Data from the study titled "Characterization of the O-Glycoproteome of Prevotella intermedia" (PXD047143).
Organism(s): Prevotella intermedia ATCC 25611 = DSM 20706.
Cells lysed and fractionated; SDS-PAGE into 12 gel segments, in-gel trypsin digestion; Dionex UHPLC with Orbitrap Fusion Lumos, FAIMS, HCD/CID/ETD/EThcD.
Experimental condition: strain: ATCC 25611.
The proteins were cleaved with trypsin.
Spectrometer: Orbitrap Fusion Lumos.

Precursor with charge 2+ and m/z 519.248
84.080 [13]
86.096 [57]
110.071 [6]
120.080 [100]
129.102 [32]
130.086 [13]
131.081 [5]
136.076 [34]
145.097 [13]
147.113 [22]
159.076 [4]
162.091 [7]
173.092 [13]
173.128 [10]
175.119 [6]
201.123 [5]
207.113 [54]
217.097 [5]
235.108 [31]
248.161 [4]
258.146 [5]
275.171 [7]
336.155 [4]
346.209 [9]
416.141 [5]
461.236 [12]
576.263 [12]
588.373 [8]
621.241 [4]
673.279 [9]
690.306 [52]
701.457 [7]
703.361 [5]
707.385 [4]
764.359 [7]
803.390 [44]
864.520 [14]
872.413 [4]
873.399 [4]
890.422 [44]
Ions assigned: 147.113 (y1); 275.171 (y2); 346.209 (y3); 461.236 (y4); 576.263 (y5); 690.306 (y6); 803.390 (y7); 890.422 (y8); 235.108 (b2); 129.102 (y1-H2O); 130.086 (y1-NH3); 258.146 (y2-NH3); 673.279 (y6-NH3); 872.413 (y8-H2O); 873.399 (y8-NH3); 217.097 (b2-H2O); 207.113 (a2); 173.128 (int(SI-CO)); 201.123 (int(SI)); 416.141 (int(NDDA)); 84.080 (immonium K-NH3); 86.096 (immonium L/I); 120.080 (immonium F)
Potential peptides:
1) FSINDDAQK: very high, 99%
Mods: none; Molecular formula: C44H68N12O17; Explained intensity: 79%; Backbone bonds with an ion: 8 of 8; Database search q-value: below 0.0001; Protein match: Quinolinate synthase (nadA, A0A2G8IBR4); Location: 237-245; Protein's organism: Prevotella intermedia
Likely co-fragmented peptide: TAYLAELKK, charge 2, m/z 518.80; its peaks: 173.092 (b2); 336.155 (b3); 588.373 (y5); 701.457 (y6); 864.520 (y7)